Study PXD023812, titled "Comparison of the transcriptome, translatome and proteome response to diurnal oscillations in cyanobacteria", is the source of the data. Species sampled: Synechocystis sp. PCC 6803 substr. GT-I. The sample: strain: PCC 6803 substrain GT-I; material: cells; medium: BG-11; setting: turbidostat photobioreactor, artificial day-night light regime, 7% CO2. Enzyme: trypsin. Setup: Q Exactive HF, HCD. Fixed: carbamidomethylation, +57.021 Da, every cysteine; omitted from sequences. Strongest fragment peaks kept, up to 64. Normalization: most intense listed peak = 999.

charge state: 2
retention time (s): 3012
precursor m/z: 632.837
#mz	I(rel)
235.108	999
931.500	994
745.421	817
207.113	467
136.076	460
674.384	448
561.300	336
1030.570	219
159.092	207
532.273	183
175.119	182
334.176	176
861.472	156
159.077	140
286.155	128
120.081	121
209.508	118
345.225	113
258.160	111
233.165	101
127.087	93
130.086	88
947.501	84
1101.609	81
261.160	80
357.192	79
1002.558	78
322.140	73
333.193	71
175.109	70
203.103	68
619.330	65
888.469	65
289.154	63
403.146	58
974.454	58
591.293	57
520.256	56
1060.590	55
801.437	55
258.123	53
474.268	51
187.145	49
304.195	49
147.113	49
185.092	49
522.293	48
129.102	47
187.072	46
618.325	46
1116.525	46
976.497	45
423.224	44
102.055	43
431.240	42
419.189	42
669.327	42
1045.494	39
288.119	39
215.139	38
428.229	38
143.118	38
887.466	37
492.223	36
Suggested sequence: YAVWAISEGLR [firm, 99%]
Modified residues: none
Calculated mass: 1263.6612 Da
Explained intensity: 71%
Backbone bonds with an ion: 9 of 10
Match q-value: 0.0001
Source protein: Slr0315 protein (slr0315, Q55922)
Residues: 160-170
Stretches of unproven order: G9-L10
Labelled peaks:
- 102.06: immonium E
- 136.08: immonium Y
- 159.08: int. EG-CO
- 159.09: immonium W
- 175.12: y_1
- 187.07: int. EG
- 207.11: a_2
- 235.11: b_2
- 258.12: int. WA
- 258.16: int. VW-CO
- 286.16: int. VW
- 334.18: b_3
- 345.23: y_3
- 357.19: int. AVW
- 428.23: int. AVWA
- 474.27: y_4
- 520.26: b_4
- 561.30: y_5
- 591.29: b_5
- 674.38: y_6
- 745.42: y_7
- 931.50: y_8
- 1030.57: y_9
- 1101.61: y_10
Apparently also in the isolation window: YASYALIAADNNVLDER, charge 3, m/z 633.31; its peaks: b_3 322.14, y_3 419.19, y_4 532.27, b_6 669.33, y_8 974.45, y_9 1045.49, y_10 1116.53